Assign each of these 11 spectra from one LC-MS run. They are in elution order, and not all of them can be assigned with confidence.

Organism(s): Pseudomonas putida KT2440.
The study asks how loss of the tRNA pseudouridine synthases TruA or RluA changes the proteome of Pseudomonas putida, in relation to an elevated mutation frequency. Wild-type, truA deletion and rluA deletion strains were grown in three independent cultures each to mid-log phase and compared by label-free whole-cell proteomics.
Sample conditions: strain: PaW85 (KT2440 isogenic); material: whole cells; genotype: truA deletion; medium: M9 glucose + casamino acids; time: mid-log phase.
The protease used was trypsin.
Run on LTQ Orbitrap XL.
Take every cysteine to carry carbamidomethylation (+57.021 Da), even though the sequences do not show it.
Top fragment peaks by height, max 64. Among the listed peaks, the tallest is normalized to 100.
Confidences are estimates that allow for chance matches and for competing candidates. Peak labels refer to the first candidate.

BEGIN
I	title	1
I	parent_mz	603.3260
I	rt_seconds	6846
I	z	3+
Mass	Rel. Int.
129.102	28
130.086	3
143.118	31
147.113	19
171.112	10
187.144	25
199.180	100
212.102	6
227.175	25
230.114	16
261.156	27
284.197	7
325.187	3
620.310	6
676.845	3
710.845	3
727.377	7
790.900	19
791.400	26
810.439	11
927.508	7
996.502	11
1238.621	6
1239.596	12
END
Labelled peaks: [(147.11, "y1 +K"), (261.16, "y2 +N"), (810.44, "y7"), (996.50, "y9 +N(deam)A"), (1239.60, "y11 +DQ"), (676.85, "y12++ +I"), (791.40, "y15++ +GAT"), (227.18, "b2 +IL"), (284.20, "b3 +G"), (129.10, "y1-H2O"), (130.09, "y1-NH3"), (199.18, "a2"), (143.12, "internal-LG-CO"), (171.11, "internal-LG"), (212.10, "internal-GAT-H2O"), (230.11, "internal-GAT")]
Ranked matches:
1. ILGATIDQN(deam)AHAELVNK - 90%
2. ILGATIDQ(deam)NAHAELVNK - 5%
These differ only in where the modification sits.

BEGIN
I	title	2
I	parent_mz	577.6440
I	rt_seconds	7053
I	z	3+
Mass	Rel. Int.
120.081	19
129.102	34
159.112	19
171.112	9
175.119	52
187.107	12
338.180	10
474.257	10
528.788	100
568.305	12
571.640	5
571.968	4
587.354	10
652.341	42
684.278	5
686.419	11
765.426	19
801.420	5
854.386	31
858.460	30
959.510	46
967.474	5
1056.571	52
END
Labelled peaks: [(175.12, "y1 +R"), (652.34, "y6"), (765.43, "y7 +I"), (801.42, "y14++"), (568.31, "b10++"), (338.18, "internal-VHT"), (120.08, "imm(F)")]
Ranked matches:
1. KGWQVHTQIGVSSFR with an M+1 precursor - 90%

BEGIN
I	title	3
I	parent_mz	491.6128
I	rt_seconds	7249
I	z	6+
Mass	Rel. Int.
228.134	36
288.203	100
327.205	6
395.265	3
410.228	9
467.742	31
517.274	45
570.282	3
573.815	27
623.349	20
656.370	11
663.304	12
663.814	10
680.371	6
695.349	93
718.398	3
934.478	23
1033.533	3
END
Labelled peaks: none made
Ranked matches: unknown

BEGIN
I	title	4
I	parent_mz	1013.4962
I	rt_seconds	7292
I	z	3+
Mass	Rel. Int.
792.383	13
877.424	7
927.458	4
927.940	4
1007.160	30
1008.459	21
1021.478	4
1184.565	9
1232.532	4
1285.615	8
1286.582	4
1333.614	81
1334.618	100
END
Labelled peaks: [(792.38, "y6"), (1021.48, "y8 +TQ"), (1184.57, "y9 +Y"), (1285.62, "y10 +T"), (927.46, "b17++"), (1007.16, "prec-H2O+++")]
Ranked matches:
1. GRQNKSENLSATELSHTYTQPEDYIR with an M+1 precursor - 55%

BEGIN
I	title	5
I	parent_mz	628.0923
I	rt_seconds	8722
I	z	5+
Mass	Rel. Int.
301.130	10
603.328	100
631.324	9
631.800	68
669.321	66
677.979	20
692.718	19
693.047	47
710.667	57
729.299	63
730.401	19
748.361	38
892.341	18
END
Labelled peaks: [(603.33, "y5"), (669.32, "y11++"), (710.67, "y17+++"), (748.36, "y18+++ +L"), (301.13, "b2 +YH"), (729.30, "b7"), (892.34, "b8 +Y")]
Ranked matches:
1. YHAAGNDYLVYRDCVPFDCSKPMISR with an M+2 precursor - 60%

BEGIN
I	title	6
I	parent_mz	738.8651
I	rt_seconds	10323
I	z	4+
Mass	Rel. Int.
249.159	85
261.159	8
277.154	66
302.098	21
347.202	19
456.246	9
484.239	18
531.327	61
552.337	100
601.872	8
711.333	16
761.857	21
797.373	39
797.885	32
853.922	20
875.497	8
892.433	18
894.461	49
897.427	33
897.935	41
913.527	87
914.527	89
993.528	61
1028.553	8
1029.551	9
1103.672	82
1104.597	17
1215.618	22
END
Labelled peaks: [(711.33, "y12++"), (761.86, "y13++ +T"), (797.37, "y14++ +A"), (853.92, "y15++ +L"), (897.43, "y16++ +S"), (892.43, "y25+++"), (277.15, "b2 +YL"), (249.16, "a2"), (897.94, "y16++ isotope")]
Ranked matches:
1. YLPN(deam)GNAVTNLSLATSEQWTDKQSGQK with an M+1 precursor - 45%
2. YLPNGN(deam)AVTNLSLATSEQWTDKQSGQK with an M+1 precursor - 5%
3. YLPNGNAVTN(deam)LSLATSEQWTDKQSGQK with an M+1 precursor - 5%

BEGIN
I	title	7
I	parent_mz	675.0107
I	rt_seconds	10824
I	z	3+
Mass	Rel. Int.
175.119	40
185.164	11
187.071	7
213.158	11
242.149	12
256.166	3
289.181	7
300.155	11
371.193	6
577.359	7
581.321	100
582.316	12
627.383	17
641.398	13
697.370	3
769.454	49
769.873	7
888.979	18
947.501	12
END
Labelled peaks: [(175.12, "y1 +R"), (627.38, "y5"), (769.87, "y13++"), (187.07, "b2 +GE"), (300.16, "b3 +L"), (371.19, "b4 +A")]
Ranked matches:
1. GELAICGGSQWHVPLEIR with an M+1 precursor - 90%

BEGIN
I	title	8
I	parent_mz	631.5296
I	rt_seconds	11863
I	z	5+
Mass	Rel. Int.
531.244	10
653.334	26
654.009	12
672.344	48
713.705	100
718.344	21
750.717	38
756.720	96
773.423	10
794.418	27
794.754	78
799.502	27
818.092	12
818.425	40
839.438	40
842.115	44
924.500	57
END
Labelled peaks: [(672.34, "y5"), (839.44, "y15++"), (924.50, "y17++ +GL"), (713.71, "y19+++ +YQ"), (756.72, "y20+++ +E"), (794.42, "y21+++ +L"), (818.09, "y22+++ +A"), (531.24, "b6"), (794.75, "y21+++ isotope"), (818.43, "y22+++ isotope")]
Ranked matches:
1. EVGSSAVAALEYQGLHGVLAIGSRDPQHYK with an M+1 precursor - 90%

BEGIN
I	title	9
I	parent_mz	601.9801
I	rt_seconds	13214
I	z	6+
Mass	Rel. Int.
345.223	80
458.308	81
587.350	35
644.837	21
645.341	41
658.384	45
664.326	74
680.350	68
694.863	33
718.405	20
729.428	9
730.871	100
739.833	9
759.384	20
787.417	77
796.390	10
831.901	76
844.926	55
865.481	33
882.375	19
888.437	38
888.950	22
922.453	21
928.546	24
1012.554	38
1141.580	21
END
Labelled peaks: [(345.22, "y3 +AVR"), (458.31, "y4 +L"), (587.35, "y5 +E"), (658.38, "y6 +A"), (729.43, "y7 +A"), (694.86, "y13++"), (759.38, "y14++ +E"), (831.90, "b16++"), (888.44, "b17++ +L")]
Ranked matches:
1. AIATEEKLADAHPAEDLLSLEGMDKDLAAELAVR with an M+1 precursor - 90%

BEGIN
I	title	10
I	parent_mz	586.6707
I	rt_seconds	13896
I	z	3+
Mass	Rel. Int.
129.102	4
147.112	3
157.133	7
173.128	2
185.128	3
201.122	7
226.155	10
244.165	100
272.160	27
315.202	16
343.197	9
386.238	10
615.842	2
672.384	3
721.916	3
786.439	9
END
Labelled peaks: [(615.84, "y10++"), (672.38, "y11++ +L"), (721.92, "y12++ +V"), (786.44, "y13++ +E"), (185.13, "b2 +AL"), (157.13, "a2")]
Ranked matches:
1. ALEVLGDRWALMILR with an M+2 precursor - 90%

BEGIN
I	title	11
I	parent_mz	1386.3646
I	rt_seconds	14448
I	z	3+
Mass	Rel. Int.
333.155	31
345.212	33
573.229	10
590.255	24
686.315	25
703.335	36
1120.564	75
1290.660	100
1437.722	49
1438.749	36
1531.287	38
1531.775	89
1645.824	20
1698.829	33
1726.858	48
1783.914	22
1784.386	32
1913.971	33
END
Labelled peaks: [(345.21, "y3 +TPK"), (1120.56, "y10"), (1290.66, "y12 +GI"), (1437.72, "y13 +F"), (1698.83, "y15 +NF"), (1913.97, "y18 +GSA"), (1531.29, "y28++"), (1726.86, "y31++ +YLD"), (333.16, "b3 +ANF"), (590.26, "b6 +ADA"), (703.34, "b7 +I"), (573.23, "b6-NH3"), (686.32, "b7-NH3")]
Ranked matches:
1. ANFADAIYLDPLTHTKIEEVGSANFFGITANNEFVTPK with an M+2 precursor - 85%